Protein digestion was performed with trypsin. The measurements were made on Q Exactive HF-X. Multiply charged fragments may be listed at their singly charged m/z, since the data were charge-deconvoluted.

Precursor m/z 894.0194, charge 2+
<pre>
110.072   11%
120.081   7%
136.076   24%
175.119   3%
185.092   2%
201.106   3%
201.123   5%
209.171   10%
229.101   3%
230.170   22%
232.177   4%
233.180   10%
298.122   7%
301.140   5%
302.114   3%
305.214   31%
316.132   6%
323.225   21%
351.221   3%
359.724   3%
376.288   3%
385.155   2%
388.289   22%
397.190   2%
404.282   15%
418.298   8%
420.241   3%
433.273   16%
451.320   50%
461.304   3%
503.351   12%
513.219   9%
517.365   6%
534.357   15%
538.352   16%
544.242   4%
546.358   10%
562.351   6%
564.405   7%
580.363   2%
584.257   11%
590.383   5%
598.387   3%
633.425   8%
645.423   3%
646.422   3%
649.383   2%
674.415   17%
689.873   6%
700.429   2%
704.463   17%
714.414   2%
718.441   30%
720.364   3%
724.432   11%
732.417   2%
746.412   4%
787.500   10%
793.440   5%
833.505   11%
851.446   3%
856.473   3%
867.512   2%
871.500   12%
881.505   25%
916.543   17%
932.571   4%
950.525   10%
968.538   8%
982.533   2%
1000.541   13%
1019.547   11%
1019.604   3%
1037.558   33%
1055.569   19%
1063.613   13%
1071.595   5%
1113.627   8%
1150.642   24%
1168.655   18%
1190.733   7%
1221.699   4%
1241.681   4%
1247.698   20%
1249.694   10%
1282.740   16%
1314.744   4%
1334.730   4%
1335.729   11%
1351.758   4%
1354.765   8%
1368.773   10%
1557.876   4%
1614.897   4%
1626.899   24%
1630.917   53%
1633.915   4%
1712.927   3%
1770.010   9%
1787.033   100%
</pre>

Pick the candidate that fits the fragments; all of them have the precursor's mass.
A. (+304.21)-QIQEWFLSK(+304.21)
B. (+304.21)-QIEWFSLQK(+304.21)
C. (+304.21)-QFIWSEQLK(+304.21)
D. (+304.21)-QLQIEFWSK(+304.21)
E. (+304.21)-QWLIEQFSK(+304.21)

Answer D: (+304.21)-QLQIEFWSK(+304.21). Matches (b and y ions) = 9 for A, 5 for B, 4 for C, 15 for D and 5 for E.

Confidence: very strong, 99%
Peaks accounted for: imm F (120.081), whole tag (305.214), b1 (433.273), y1 (451.320), y2 (538.352), b2 (546.358), a3 (646.422), b3 (674.415), y3 (724.432), b4 (787.500), y4 (871.500), b5 (916.543), y5-H2O (982.533), y5 (1000.541), b6 (1063.613), y6 (1113.627), a7 (1221.699), y7 (1241.681), b7 (1249.694), y8 (1354.765), precursor (1787.033)